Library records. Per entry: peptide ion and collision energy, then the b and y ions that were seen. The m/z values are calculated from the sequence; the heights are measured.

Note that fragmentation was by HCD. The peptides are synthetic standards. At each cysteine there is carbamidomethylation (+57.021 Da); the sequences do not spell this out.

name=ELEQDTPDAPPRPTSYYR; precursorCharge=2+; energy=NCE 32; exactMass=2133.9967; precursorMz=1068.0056
idx, m/z, abundance, assignment
1, 175.12, 6, y1
2, 243.13, 2, b2
3, 568.80, 8, y9++
4, 604.31, 100, y10++
5, 615.26, 2, b5
6, 710.35, 6, y12++
7, 716.31, 4, b6
8, 760.88, 51, y13++
9, 786.38, 7, y6
10, 882.42, 5, y15++
11, 946.94, 2, y16++
12, 1003.48, 5, y17++
13, 1136.58, 3, y9
14, 1207.62, 11, y10
15, 1960.89, 2, b17

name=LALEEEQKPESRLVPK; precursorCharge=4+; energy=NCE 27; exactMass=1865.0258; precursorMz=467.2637
idx, m/z, abundance, assignment
1, 147.11, 7, y1
2, 185.13, 30, b2
3, 244.17, 18, y2
4, 350.23, 10, y6++
5, 463.28, 8, y8++
6, 480.60, 8, y12+++
7, 523.61, 17, y13+++
8, 527.32, 4, y9++
9, 556.30, 1, b5
10, 561.31, 100, y14+++
11, 584.99, 53, y15+++
12, 591.35, 4, y10++
13, 655.88, 8, y11++
14, 705.86, 2, b12++
15, 720.40, 35, y12++
16, 784.92, 31, y13++
17, 841.46, 1, y14++
18, 925.55, 6, y8

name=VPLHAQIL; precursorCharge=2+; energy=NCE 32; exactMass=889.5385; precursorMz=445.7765
idx, m/z, abundance, assignment
1, 132.10, 50, y1
2, 197.13, 9, b2
3, 245.19, 23, y2
4, 323.69, 18, b6++
5, 447.27, 12, b4
6, 518.31, 29, b5
7, 581.34, 8, y5
8, 646.37, 100, b6
9, 759.45, 17, b7
10, 791.48, 24, y7

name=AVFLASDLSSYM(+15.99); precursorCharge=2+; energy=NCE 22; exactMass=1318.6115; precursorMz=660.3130
idx, m/z, abundance, assignment
1, 166.05, 100, y1
2, 171.11, 17, b2
3, 318.18, 40, b3
4, 329.12, 47, y2
5, 416.15, 24, y3
6, 431.27, 22, b4
7, 502.30, 26, b5
8, 503.18, 32, y4
9, 589.33, 10, b6
10, 616.26, 11, y5
11, 704.36, 11, b7
12, 731.29, 12, y6
13, 817.45, 18, b8
14, 818.32, 31, y7
15, 889.36, 31, y8
16, 904.48, 8, b9
17, 1002.44, 12, y9
18, 1149.51, 12, y10

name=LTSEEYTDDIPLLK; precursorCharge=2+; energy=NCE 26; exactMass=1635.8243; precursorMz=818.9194
idx, m/z, abundance, assignment
1, 147.11, 13, y1
2, 215.14, 32, b2
3, 260.20, 12, y2
4, 302.17, 2, b3
5, 373.28, 4, y3
6, 431.21, 11, b4
7, 470.33, 100, y4
8, 539.29, 2, y9++
9, 560.26, 16, b5
10, 583.42, 17, y5
11, 603.82, 2, y10++
12, 698.44, 11, y6
13, 711.85, 8, y12++
14, 723.32, 9, b6
15, 762.38, 9, y13++
16, 813.47, 29, y7
17, 824.37, 2, b7
18, 914.52, 65, y8
19, 939.39, 2, b8
20, 1054.42, 10, b9
21, 1077.58, 65, y9
22, 1167.51, 10, b10
23, 1206.63, 35, y10
24, 1264.56, 2, b11
25, 1335.67, 12, y11
26, 1377.64, 2, b12
27, 1422.70, 34, y12
28, 1490.73, 2, b13
29, 1523.75, 3, y13

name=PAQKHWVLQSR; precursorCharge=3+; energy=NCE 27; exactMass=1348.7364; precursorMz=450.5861
idx, m/z, abundance, assignment
1, 169.10, 16, b2
2, 175.12, 5, y1
3, 252.15, 2, y4++
4, 262.15, 6, y2
5, 281.66, 6, b5++
6, 297.16, 10, b3
7, 374.70, 28, b6++
8, 390.21, 24, y3
9, 394.72, 5, y6++
10, 424.23, 30, b7++
11, 425.25, 10, b4
12, 463.25, 28, y7++
13, 480.77, 7, b8++
14, 503.29, 88, y4
15, 527.30, 13, y8++
16, 544.80, 2, b9++
17, 562.31, 4, b5
18, 591.33, 19, y9++
19, 602.36, 62, y5
20, 626.85, 100, y10++
21, 748.39, 2, b6
22, 788.44, 42, y6
23, 847.46, 2, b7
24, 925.50, 19, y7
25, 1053.60, 2, y8